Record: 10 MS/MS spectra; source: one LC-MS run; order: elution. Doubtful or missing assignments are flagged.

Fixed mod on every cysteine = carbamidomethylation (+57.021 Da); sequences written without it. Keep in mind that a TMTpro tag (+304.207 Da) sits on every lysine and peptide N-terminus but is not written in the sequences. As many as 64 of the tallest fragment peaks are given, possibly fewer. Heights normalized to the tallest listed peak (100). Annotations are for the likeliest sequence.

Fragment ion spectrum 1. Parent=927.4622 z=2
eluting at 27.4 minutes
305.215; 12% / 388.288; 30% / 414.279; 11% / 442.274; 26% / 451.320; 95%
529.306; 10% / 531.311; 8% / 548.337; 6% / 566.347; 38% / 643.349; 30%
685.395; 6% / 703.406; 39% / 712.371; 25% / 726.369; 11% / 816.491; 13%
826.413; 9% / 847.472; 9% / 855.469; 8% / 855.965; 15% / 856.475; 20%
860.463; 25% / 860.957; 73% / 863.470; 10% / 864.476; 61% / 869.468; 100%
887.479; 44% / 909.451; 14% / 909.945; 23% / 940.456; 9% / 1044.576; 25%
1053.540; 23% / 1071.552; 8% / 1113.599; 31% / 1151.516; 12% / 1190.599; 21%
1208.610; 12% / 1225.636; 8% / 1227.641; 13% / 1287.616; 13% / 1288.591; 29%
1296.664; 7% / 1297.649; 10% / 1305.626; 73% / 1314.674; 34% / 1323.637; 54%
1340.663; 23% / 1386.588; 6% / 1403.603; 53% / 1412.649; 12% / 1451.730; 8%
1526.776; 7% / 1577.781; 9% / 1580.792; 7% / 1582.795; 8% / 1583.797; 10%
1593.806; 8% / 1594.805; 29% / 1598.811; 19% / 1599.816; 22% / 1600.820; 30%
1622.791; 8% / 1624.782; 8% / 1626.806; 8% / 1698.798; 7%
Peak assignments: 451.320 y1 | 1305.626 b9-H3PO4 | 1403.603 b9 | 703.406 y3 | 566.347 y2 | 1314.674 y9-H3PO4 | 1113.599 y7-H3PO4 | 643.349 b3 | 442.274 b1 | 712.371 b4-H3PO4 | 1044.576 y6 | 1053.540 b7-H3PO4 | 1190.599 b8-H3PO4 | 1227.641 y8-H3PO4 | 816.491 y4 | 1412.649 y9 | 305.215 intact tag | 1151.516 b7 | 414.279 a1 | 529.306 b2 | 826.413 b5-H3PO4 | 940.456 b6-H3PO4 | 548.337 y2-H2O | 1386.588 b9-NH3 | 685.395 y3-H2O
Proposed peptide: HSNS[+79.9663]NNLHDK 0.99
Modifications: phosphorylation on S4
Chemical formula: C62[13C]14H123N20[15N]4O27P
Mass error: +1.1 ppm
Intensity explained: 44%
From protein: Uncharacterized protein (PF3D7_1312800, Q8IEJ4)
Precursor neutral mass: 1852.910 Da

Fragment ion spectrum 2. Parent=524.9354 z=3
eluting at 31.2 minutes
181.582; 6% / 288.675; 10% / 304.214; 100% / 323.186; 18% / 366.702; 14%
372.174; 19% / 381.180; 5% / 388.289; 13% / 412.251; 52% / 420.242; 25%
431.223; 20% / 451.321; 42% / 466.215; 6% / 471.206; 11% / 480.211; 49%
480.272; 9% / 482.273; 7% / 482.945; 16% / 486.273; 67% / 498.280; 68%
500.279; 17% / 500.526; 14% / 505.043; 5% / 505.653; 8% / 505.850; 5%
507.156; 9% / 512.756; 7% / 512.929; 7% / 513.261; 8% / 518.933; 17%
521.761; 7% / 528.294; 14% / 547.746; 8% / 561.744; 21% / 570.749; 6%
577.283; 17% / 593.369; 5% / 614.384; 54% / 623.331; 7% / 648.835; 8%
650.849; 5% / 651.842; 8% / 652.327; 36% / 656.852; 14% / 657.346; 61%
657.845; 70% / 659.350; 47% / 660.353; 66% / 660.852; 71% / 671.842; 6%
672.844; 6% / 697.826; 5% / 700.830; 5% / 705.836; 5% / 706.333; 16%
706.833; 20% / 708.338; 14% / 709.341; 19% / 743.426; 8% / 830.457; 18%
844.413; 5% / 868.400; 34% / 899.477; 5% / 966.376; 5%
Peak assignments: 614.384 y2 | 480.211 b5++ | 451.321 y1 | 420.242 b1 | 561.744 b6++ | 431.223 b5-H3PO4++ | 372.174 b3++ | 830.457 y4 | 323.186 b3-H3PO4++ | 577.283 y6++ | 518.933 precursor-H2O+++ | 528.294 y6-H3PO4++ | 366.702 b4-H3PO4++ | 471.206 b5-H2O++ | 288.675 b2++ | 513.261 b6-H3PO4++ isotope | 743.426 y3 | 512.756 b6-H3PO4++ | 899.477 y5-H3PO4
Proposed peptide: DRS[+79.9663]SEYK 0.99
Modifications: phosphorylation on S3
Chemical formula: C52[13C]14H108N13[15N]4O24P
Mass error: +0.1 ppm
Intensity explained: 28%
From protein: RNA-binding protein, putative (PF3D7_0716000, Q8IBU0)
Precursor neutral mass: 1571.784 Da

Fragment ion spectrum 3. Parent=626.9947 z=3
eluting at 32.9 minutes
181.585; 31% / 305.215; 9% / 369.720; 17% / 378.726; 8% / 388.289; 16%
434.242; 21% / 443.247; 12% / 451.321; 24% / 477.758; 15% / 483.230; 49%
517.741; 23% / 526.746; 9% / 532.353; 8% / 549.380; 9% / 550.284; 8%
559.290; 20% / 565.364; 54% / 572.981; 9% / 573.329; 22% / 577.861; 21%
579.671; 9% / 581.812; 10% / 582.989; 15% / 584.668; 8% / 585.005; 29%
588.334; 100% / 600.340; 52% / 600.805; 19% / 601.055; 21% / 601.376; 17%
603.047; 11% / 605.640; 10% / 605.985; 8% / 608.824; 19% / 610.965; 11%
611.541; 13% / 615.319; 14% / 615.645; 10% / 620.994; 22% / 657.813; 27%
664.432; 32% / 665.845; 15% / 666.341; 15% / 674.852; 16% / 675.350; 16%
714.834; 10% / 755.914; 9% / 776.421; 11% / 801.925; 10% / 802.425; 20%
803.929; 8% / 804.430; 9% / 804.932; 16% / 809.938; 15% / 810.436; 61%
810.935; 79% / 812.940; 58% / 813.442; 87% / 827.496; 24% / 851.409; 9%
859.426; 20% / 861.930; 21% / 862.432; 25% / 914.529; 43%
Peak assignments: 565.364 y2 | 483.230 b5++ | 914.529 y5 | 664.432 y3 | 657.813 b8++ | 827.496 y4 | 451.321 y1 | 517.741 b6-H2O++ | 620.994 precursor-H2O+++ | 434.242 b5-H3PO4++ | 559.290 b7-H3PO4++ | 608.824 b8-H3PO4++ | 369.720 b4-H3PO4++ | 601.376 b3-H3PO4 | 477.758 b6-H3PO4++ | 666.341 b9-H3PO4++ isotope | 665.845 b9-H3PO4++ | 581.812 y7-H2O++ | 714.834 b9++ | 526.746 b6++ | 305.215 intact tag | 532.353 b2
Proposed peptide: ARS[+79.9663]HESYVNK 0.99
Modifications: phosphorylation on S3
Chemical formula: C66[13C]14H130N19[15N]4O26P
Mass error: -1.2 ppm
Intensity explained: 34%
From protein: Sodium/hydrogen exchanger (PF3D7_1303500, Q8IET0)
Precursor neutral mass: 1877.962 Da

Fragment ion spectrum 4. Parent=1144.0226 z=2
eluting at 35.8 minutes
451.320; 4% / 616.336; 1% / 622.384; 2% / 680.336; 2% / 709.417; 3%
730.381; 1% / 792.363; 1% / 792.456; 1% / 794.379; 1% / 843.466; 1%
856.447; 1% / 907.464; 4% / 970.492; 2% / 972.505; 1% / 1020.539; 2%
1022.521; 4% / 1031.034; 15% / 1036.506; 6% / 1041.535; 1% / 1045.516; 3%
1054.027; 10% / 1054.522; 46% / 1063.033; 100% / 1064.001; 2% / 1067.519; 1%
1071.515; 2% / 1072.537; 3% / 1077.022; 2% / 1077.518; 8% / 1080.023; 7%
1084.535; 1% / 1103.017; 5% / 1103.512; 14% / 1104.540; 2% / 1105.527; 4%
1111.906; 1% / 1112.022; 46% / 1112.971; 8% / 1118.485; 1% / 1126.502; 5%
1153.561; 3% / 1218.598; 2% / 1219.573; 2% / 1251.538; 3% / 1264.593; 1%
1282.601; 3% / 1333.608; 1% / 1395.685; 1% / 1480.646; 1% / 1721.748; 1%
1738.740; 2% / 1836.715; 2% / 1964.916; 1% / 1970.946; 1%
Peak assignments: 1112.022 precursor-CH4SO++ | 1036.506 b6 | 907.464 b5 | 1105.527 b7-H3PO4 | 451.320 y1 | 709.417 y4 | 1251.538 y8 | 1282.601 y9-H3PO4 | 1153.561 y8-H3PO4 | 1020.539 y7-CH4SO | 622.384 y3 | 1219.573 b8-H3PO4 | 1738.740 b13-H3PO4 | 1836.715 b13 | 970.492 y6 | 680.336 b3 | 1084.535 y7 | 794.379 b4 | 1333.608 b9-H3PO4 | 1067.519 y7-NH3 | 1480.646 b10-H3PO4 | 1395.685 y10-H3PO4 | 730.381 b4-CH4SO | 1721.748 y12 | 856.447 y5 | 972.505 b6-CH4SO | 616.336 b3-CH4SO | 792.456 y5-CH4SO | 843.466 b5-CH4SO
Proposed peptide: NM[+15.9949]NNLES[+79.9663]NNM[+15.9949]SGNK 0.90
Modifications: oxidation on M2, phosphorylation on S7 and oxidation on M10
Chemical formula: C75[13C]14H150N23[15N]4O36PS2
Mass error: +1.7 ppm
Intensity explained: 29%
From protein: RNA-binding protein, putative (PF3D7_1110400, Q8IIQ7)
Precursor neutral mass: 2286.031 Da

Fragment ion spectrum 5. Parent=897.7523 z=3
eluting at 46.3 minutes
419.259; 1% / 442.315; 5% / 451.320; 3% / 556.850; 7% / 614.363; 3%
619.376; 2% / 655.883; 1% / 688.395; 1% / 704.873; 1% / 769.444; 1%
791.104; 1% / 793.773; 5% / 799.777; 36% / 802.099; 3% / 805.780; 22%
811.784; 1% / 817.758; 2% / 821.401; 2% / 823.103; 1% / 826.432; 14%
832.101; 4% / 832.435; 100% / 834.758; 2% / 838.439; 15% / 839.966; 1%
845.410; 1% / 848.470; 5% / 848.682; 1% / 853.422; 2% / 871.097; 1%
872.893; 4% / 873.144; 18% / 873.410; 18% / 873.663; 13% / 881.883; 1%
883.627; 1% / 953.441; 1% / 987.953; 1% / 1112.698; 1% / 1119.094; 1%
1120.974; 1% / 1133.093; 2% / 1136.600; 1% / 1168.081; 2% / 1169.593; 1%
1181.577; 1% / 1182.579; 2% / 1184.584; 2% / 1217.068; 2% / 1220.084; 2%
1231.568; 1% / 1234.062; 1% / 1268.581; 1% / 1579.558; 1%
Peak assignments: 556.850 y4++ | 442.315 y2++ | 451.320 y1 | 614.363 y5++ | 1120.974 b12++ | 1579.558 b9 | 883.627 y2 | 1112.698 y4
Proposed peptide: Y[+79.9663]IY[+79.9663]NDTDDDNDKK 0.50; YIY[+79.9663]NDT[+79.9663]DDDNDKK 0.25; Y[+79.9663]IYNDT[+79.9663]DDDNDKK 0.15
The site of the modification is ambiguous.
From protein: Telomere repeat-binding zinc finger protein (PF3D7_1209300, Q7KQK4)
Precursor neutral mass: 2690.235 Da

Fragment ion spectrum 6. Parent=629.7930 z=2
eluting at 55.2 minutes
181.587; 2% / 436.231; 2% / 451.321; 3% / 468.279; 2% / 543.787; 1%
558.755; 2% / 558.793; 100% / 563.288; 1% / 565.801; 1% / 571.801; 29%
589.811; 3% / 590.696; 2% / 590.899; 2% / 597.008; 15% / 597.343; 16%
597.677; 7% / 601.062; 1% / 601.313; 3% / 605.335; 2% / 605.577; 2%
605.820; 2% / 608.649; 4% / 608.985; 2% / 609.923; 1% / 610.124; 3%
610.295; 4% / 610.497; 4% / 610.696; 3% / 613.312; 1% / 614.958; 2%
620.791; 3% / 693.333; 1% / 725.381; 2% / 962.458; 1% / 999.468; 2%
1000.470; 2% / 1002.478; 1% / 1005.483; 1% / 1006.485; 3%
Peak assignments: 620.791 precursor-H2O++ | 436.231 y3 | 725.381 b4-H3PO4 | 468.279 b1 | 693.333 y6-H3PO4
Proposed peptide: YSTS[+79.9663]NFR 0.45; YS[+79.9663]TSNFR 0.30; YST[+79.9663]SNFR 0.20
The site of the modification is ambiguous.
From protein: t-SNARE coiled-coil homology domain-containing protein (PF3D7_1427300, Q8ILJ1)
Precursor neutral mass: 1257.571 Da

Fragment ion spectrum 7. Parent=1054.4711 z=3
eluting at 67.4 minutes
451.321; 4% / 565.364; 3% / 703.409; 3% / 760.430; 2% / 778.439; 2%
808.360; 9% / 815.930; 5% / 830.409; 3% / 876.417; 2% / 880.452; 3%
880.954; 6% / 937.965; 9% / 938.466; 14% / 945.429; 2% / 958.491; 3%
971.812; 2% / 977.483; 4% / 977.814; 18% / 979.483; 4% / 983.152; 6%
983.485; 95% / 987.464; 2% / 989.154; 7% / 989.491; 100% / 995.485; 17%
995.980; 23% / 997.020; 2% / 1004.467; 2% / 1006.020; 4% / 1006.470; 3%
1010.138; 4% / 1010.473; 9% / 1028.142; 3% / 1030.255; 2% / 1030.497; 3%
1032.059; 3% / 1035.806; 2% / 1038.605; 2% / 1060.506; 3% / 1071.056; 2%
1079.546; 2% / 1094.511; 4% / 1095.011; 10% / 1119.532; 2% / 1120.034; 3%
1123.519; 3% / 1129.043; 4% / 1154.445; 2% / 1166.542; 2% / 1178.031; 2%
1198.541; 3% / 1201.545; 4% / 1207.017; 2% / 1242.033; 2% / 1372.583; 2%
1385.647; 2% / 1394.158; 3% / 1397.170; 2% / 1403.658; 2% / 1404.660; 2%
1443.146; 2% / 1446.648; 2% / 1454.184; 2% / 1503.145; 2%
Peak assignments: 995.980 b11++ isotope | 995.485 b11++ | 938.466 b10++ isotope | 1095.011 b13-H3PO4++ isotope | 937.965 b10++ | 808.360 b4 | 815.930 b8++ | 451.321 y1 | 1094.511 b13-H3PO4++ | 1198.541 b7 | 565.364 y2 | 880.452 b9++ | 1154.445 y7-H2O | 1207.017 b15-NH3++ | 1166.542 b15-H3PO4++ | 876.417 y5 | 778.439 y5-H3PO4
Proposed peptide: NNCDYNIKEDDES[+79.9663]GSS[+79.9663]NK 0.65; NNCDYNIKEDDES[+79.9663]GS[+79.9663]SNK 0.35
The site of the modification is ambiguous.
From protein: HECT-type E3 ubiquitin transferase (PF3D7_0704600, C0H4K6)
Precursor neutral mass: 3160.391 Da

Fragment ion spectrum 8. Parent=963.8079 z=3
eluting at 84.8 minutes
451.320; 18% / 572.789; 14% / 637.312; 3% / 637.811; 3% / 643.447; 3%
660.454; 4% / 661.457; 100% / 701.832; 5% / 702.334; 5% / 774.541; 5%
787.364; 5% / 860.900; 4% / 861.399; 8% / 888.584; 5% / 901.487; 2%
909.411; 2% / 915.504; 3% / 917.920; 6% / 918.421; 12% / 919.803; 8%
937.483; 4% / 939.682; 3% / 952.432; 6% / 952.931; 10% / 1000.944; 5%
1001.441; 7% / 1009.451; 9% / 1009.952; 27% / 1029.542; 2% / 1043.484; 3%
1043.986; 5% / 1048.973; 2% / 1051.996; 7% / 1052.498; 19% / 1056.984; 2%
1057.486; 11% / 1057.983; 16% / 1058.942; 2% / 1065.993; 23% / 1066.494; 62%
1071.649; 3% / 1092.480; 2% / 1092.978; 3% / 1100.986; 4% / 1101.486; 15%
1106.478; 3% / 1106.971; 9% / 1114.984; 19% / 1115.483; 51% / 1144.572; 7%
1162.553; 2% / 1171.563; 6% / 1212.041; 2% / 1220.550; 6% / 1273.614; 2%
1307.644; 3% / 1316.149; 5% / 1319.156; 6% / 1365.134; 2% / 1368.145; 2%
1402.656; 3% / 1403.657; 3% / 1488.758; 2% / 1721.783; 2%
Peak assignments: 661.457 y3 | 1065.993 b15-H3PO4++ | 1114.984 b15++ | 451.320 y1 | 572.789 b6++ | 918.421 b12++ isotope | 952.931 b13-H3PO4++ isotope | 1009.451 b14-H3PO4++ | 1144.572 b6 | 917.920 b12++ | 952.432 b13-H3PO4++ | 787.364 b10++ | 702.334 b8++ isotope | 701.832 b8++ | 774.541 y4 | 888.584 y5 | 860.900 b11++ | 1106.478 b15-NH3++ | 1403.657 b8 isotope | 1402.656 b8 | 637.811 b7++ isotope | 643.447 y3-H2O | 637.312 b7++ | 1071.649 y7-H3PO4 | 1273.614 b7 | 909.411 b12-NH3++ | 1029.542 b5 | 901.487 b4
Proposed peptide: NRYYQDEEGNFNS[+79.9663]NIPIK 0.99
Modifications: phosphorylation on S13
Chemical formula: C112[13C]14H192N29[15N]4O42P
Mass error: +0.9 ppm
Intensity explained: 47%
From protein: Copper-transporting ATPase (PF3D7_0904900, Q8I3A0)
Precursor neutral mass: 2888.402 Da

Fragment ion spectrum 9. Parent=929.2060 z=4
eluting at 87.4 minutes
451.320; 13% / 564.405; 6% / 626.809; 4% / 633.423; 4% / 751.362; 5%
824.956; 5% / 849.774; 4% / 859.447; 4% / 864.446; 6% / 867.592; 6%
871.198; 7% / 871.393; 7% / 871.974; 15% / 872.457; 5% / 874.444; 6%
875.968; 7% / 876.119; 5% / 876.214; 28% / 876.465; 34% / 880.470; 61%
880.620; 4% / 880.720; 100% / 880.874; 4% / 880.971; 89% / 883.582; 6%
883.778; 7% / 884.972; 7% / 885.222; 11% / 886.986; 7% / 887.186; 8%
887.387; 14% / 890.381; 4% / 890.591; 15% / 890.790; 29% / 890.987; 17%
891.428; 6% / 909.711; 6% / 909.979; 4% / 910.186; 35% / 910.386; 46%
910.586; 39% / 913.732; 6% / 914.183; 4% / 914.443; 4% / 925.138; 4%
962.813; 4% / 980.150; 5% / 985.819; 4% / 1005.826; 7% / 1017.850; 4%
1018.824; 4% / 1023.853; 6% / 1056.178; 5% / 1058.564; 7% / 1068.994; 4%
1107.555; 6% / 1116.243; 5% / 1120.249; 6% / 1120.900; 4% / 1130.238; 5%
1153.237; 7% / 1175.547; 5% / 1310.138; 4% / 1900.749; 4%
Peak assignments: 451.320 y1 | 884.972 y12-H3PO4++ | 564.405 y2 | 824.956 b9-H3PO4++ | 751.362 y9++ | 633.423 y3-H3PO4 | 859.447 b5-H3PO4
Proposed peptide: EEINS[+79.9663]IKEDTHLDNYQHNNS[+79.9663]IK 0.80
Precursor neutral mass: 3712.795 Da

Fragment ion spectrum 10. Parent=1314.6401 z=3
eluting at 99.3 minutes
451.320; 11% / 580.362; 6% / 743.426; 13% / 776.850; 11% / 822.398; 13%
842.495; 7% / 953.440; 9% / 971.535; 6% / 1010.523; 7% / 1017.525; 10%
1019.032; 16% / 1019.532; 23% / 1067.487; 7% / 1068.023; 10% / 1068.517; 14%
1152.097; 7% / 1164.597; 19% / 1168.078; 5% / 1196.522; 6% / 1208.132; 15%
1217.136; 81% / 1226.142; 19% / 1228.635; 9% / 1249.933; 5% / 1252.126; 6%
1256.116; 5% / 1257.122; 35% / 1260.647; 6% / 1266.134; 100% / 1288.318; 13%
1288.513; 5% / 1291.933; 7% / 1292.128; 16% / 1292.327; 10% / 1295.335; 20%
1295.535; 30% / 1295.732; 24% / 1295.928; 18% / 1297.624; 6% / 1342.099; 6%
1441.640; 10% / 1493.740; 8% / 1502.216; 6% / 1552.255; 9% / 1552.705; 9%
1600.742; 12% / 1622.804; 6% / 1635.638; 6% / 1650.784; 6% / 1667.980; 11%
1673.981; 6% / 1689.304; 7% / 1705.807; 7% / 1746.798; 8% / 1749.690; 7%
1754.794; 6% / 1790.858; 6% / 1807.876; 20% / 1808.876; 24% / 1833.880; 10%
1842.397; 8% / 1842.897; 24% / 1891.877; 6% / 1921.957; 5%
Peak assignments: 1808.876 b13 isotope | 1019.532 y14-H3PO4++ isotope | 1807.876 b13 | 1164.597 b7 | 1019.032 y14-H3PO4++ | 1068.517 y14++ isotope | 743.426 y3 | 451.320 y1 | 1068.023 y14++ | 1017.525 b6 | 1228.635 y7 | 842.495 y4 | 971.535 y5 | 1790.858 b13-NH3 | 580.362 y2 | 1260.647 b8-NH3
Proposed peptide: IQNNNEFISEQADIENIRNS[+79.9663]QEEVYEK 0.90
Modifications: phosphorylation on S20
Chemical formula: C153[13C]14H264N41[15N]4O62P
Mass error: +0.2 ppm
Intensity explained: 23%
From protein: Uncharacterized protein (PF3D7_1134300, Q8II21)
Precursor neutral mass: 3940.898 Da

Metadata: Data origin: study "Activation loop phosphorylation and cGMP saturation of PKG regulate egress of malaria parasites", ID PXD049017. Taxonomy: Plasmodium falciparum 3D7. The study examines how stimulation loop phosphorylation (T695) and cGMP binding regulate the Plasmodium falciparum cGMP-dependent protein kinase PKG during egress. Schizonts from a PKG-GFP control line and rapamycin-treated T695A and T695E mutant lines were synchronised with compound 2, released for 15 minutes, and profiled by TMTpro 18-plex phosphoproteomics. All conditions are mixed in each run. Recorded for this sample: strain: 3D7; material: schizonts; treatment: compound 2 for 2 h then washout for 15 min; extract: phosphopeptides (SMOAC TiO2 and Fe-NTA), high pH reversed-phase fraction; tmt mix: PKG-GFP control, pkg T695A and pkg T695E lines (rapamycin treated), 3 biological x 2 technical replicates; fraction: 4. Peptides were generated by digestion with trypsin. Precursors were fragmented using CID; instrument: Orbitrap Eclipse.